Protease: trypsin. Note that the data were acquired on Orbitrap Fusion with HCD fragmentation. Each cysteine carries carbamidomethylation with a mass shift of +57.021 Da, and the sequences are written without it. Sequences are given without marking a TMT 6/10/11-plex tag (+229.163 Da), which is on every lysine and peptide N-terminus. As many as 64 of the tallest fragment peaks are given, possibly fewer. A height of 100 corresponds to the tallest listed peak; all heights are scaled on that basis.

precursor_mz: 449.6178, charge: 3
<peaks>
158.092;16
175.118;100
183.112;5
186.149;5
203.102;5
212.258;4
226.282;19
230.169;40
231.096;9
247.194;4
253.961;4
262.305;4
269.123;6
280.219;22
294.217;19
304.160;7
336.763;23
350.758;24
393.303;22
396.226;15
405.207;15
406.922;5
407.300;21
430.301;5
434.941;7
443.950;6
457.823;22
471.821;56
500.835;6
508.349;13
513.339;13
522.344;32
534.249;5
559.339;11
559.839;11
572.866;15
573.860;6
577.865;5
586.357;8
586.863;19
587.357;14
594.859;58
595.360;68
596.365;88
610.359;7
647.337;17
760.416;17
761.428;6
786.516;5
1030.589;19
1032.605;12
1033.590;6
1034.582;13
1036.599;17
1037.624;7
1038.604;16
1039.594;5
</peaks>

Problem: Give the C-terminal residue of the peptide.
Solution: Arginine (R)

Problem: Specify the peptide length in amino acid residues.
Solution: Residues: 7.

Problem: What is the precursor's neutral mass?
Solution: Take the m/z, subtract 1.00728, multiply what remains by 3, and you get 1345.832 Da.

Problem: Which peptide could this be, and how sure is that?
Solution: KLLETER
ID confidence: confident

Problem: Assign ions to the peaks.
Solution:
- y1-NH3, 158.09
- y1, 175.12
- cleaved tag, 230.17
- b1++, 294.22
- y2, 304.16
- b2++, 350.76
- y3, 405.21
- b3++, 407.30
- b4++, 471.82
- b5-H2O++, 513.34
- b5++, 522.34
- y4, 534.25
- b6-H2O++, 577.87
- b6++, 586.86
- y5, 647.34
- y6, 760.42

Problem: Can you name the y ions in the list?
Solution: y1, y2, y3, y4, y5 and y6.

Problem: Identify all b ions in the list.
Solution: b1, b2, b3, b4, b5 and b6.

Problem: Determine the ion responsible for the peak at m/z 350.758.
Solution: Assignment for m/z 350.758: b2++, i.e. the first 2 residues (KL), charge 2+.

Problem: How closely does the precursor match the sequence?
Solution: The computed m/z is 449.6184; the error is therefore -1.4 ppm.